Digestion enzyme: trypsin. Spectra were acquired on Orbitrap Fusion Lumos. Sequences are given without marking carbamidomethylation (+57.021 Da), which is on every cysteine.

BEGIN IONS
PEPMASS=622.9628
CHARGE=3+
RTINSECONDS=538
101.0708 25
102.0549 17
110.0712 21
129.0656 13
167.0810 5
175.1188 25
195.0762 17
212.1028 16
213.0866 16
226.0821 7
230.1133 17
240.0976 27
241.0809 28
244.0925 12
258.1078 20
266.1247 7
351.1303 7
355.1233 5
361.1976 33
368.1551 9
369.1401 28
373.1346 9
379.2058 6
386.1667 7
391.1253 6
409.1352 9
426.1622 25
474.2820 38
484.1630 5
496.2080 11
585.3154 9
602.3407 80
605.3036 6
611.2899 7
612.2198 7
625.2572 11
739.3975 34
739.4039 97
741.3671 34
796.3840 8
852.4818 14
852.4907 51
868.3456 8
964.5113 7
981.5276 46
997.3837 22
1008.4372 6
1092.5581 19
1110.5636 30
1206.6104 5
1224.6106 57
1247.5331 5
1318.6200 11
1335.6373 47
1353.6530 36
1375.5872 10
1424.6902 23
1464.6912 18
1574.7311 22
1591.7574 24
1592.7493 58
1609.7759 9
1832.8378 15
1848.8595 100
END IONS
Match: QEQGAENEELHQLWR
Confidence in the match: 0.99
Elemental formula: C79H119N25O28
Calculated monoisotopic mass: 1865.8656 Da
Mass error: +0.5 ppm
Share of listed intensity explained: 67%
Bonds covered: 13 of 14
Measured neutral mass: 1865.867 Da
Order not shown by the fragments: Q1-E2
Annotation: 101.0708 -> a1; 102.0549 -> immonium E; 110.0712 -> immonium H; 129.0656 -> GA internal; 175.1188 -> y1; 226.0821 -> EN-H2O internal; 230.1133 -> a2; 240.0976 -> b2-H2O; 241.0809 -> b2-NH3; 244.0925 -> EN internal; 258.1078 -> b2; 266.1247 -> HQ internal; 355.1233 -> ENE-H2O internal; 361.1976 -> y2; 368.1551 -> b3-H2O; 369.1401 -> b3-NH3; 373.1346 -> ENE internal; 379.2058 -> LHQ internal; 386.1667 -> b3; 426.1622 -> b4-NH3; 474.2820 -> y3; 585.3154 -> y4-NH3; 602.3407 -> y4; 625.2572 -> b6-H2O; 739.3975 -> y5; 796.3840 -> y13-H2O++; 852.4818 -> y6; 868.3456 -> b8-H2O; 981.5276 -> y7; 997.3837 -> b9-H2O; 1092.5581 -> y8-H2O; 1110.5636 -> y8; 1206.6104 -> y9-H2O; 1224.6106 -> y9; 1247.5331 -> b11-H2O; 1335.6373 -> y10-H2O; 1353.6530 -> y10; 1375.5872 -> b12-H2O; 1424.6902 -> y11; 1464.6912 -> y12-NH3; 1591.7574 -> y13-H2O; 1592.7493 -> y13-NH3; 1609.7759 -> y13